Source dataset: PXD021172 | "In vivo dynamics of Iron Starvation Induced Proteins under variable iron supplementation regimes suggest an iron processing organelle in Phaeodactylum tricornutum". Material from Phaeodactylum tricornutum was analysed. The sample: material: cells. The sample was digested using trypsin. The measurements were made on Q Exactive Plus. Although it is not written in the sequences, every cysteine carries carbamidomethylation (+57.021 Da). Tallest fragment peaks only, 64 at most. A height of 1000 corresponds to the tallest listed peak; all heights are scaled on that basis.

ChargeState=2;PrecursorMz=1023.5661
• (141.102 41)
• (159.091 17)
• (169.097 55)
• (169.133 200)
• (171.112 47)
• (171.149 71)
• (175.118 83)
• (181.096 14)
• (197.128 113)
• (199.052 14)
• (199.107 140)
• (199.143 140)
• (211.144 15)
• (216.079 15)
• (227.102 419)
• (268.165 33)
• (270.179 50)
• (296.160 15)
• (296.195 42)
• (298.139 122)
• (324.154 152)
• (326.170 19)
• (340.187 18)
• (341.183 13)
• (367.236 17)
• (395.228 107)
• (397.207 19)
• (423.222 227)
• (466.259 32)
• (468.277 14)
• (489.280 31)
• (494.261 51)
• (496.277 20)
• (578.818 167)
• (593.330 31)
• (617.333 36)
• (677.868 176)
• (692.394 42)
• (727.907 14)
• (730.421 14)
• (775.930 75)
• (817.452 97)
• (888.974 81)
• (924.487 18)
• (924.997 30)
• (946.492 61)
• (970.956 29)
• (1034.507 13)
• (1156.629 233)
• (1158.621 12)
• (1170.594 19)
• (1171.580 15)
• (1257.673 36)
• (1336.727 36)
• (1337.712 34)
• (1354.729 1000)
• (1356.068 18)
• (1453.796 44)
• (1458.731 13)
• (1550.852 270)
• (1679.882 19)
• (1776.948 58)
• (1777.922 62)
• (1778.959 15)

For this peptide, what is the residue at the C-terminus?
Arginine, i.e. R.

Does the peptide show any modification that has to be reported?
No, none.

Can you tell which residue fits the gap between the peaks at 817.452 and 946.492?
The gap equals 129.040 and corresponds to glutamate (E), which has a residue mass of 129.043.

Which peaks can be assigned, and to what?
175.118 is y1 +R; 489.280 is y4 +SQV; 617.333 is y5 +Q; 730.421 is y6 +L; 817.452 is y7 +S; 946.492 is y8 +E; 1156.629 is y10 +PL; 578.818 is y10++; 1257.673 is y11 +T; 1354.729 is y12 +P; 677.868 is y12++; 1453.796 is y13 +V; 1550.852 is y14 +P; 775.930 is y14++; 1679.882 is y15 +E; 1776.948 is y16 +P; 888.974 is y16++; 924.487 is y17++ +A; 199.143 is b2 +VV; 270.179 is b3 +A; 367.236 is b4 +P; 496.277 is b5 +E; 593.330 is b6 +P; 692.394 is b7 +V; 1336.727 is y12-H2O; 1337.712 is y12-NH3; 171.149 is a2; 468.277 is a5; 141.102 is int(AP-CO); 169.097 is int(AP); 169.133 is int(PV-CO); 171.112 is int(VA); 181.096 is int(PT-H2O); 197.128 is int(PV); 199.107 is int(PT); 211.144 is int(PL); 227.102 is int(PE); 268.165 is int(VAP); 296.160 is int(PTP); 298.139 is int(APE); 324.154 is int(PEP); 326.170 is int(EPV); 340.187 is int(PLE); 395.228 is int(PVPT); 397.207 is int(VAPE); 423.222 is int(PEPV); 924.997 is y17++ isotope

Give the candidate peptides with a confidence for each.
1) VVAPEPVPTPLESLQSQVR (prob. 99%)

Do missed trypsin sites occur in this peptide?
Zero missed sites.